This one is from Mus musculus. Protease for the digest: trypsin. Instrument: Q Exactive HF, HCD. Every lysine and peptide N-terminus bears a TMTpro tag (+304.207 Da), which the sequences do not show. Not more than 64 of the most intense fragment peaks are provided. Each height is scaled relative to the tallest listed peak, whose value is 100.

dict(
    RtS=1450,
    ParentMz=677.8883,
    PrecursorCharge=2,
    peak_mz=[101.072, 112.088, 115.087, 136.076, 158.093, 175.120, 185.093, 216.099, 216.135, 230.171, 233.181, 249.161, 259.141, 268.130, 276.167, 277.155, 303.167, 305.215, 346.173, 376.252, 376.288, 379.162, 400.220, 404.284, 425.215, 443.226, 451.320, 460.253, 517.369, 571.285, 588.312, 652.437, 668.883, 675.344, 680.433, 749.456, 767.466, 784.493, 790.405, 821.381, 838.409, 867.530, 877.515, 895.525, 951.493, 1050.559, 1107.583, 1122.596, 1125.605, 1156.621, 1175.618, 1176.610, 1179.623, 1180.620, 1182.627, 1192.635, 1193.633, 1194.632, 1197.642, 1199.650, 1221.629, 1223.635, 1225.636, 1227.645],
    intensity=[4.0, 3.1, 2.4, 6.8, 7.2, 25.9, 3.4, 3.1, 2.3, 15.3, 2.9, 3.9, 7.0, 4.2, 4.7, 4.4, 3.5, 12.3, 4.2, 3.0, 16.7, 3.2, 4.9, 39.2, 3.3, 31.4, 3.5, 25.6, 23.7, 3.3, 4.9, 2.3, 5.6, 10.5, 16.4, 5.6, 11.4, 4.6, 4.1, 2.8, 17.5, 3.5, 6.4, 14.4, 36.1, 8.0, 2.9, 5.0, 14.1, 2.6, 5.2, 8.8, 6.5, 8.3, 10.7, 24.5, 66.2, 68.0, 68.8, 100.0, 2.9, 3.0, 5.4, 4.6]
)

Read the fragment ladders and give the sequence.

The precursor is at m/z 677.8883, its charge is 2+, and its neutral mass is 1353.762 Da.

In the y series, reading runs from the C-terminus and begins at water plus a proton (19.018):
y1 175.120: +156.102 = R
y2 276.167: +101.047 = T
y4 460.253: +184.086 = tentatively P + S, order unknown
y5 588.312: +128.059 = Q
y6 675.344: +87.032 = S
y7 838.409: +163.065 = Y
y8 951.493: +113.084 = L/I
Step from the last y ion to MH+: 403.28 = V with the terminal +304.21

From a start of one proton (1.007), the b ions read from the N-terminal end:
b1 404.284: +403.277 = V with the terminal +304.21
b2 517.369: +113.085 = L/I
b3 680.433: +163.064 = Y
b4 767.466: +87.033 = S
b5 895.525: +128.059 = Q

What the steps support is VLYSQ{184.086}TR; they leave the rest open. L stands for leucine or isoleucine, which have the same mass.

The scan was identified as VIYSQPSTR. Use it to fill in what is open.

184.086 Da is PS, whose residues add up to 184.085.
The peptide's calculated mass is 1353.758 Da.

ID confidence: 99%
Interpreted peaks: Imm-Q at 101.072; Imm-R-NH3 at 112.088; Imm-Y at 136.076; y1-NH3 at 158.093; y1 at 175.120; y2-NH3 at 259.141; y2 at 276.167; whole tag at 305.215; y3-NH3 at 346.173; a1 at 376.288; internal YSQ at 379.162; b1 at 404.284; y4-NH3 at 443.226; y4 at 460.253; b2 at 517.369; y5-NH3 at 571.285; y5 at 588.312; a3 at 652.437; parent-H2O++ at 668.883; y6 at 675.344; b3 at 680.433; b4-H2O at 749.456; b4 at 767.466; y7-NH3 at 821.381; y7 at 838.409; a5 at 867.530; b5-H2O at 877.515; b5 at 895.525; y8 at 951.493